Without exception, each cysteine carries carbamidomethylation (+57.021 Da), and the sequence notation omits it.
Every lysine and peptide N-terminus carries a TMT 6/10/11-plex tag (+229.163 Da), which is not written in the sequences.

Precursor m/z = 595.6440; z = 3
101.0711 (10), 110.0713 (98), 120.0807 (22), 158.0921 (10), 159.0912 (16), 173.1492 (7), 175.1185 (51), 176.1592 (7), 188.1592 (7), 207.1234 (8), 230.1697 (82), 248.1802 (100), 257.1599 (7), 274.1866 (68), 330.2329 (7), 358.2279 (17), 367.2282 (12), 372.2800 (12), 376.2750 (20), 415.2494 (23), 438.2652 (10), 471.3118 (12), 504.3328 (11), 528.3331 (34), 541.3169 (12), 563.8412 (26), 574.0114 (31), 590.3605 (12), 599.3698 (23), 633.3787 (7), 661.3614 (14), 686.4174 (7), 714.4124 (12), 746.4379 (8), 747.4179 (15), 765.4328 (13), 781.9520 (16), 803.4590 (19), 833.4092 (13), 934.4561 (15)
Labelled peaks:
- 101.0711: imm Q
- 110.0713: imm H
- 158.0921: y1-NH3
- 159.0912: imm W
- 175.1185: y1
- 230.1697: cleaved tag
- 257.1599: y2-NH3
- 274.1866: y2
- 415.2494: b2
- 528.3331: b3
- 661.3614: y6
- 686.4174: a4
- 714.4124: b4
- 833.4092: y8
- 934.4561: y9
Possible peptides:
  NALWHTGDTASQVR (prob. 99%)
Theoretical neutral mass: 1783.9168 Da | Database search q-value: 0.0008 | Order not shown by the fragments: N1-A2, G7-D8, T9-Q12

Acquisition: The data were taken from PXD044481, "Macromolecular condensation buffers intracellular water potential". Organism: Mus musculus. Recorded for this sample: material: primary lung fibroblasts; tmt channels: control, hypoosmotic, hyperosmotic, low temperature, high temperature (duplicates) mixed in one run. Proteins were proteolysed with trypsin. Measured on Q Exactive (HCD).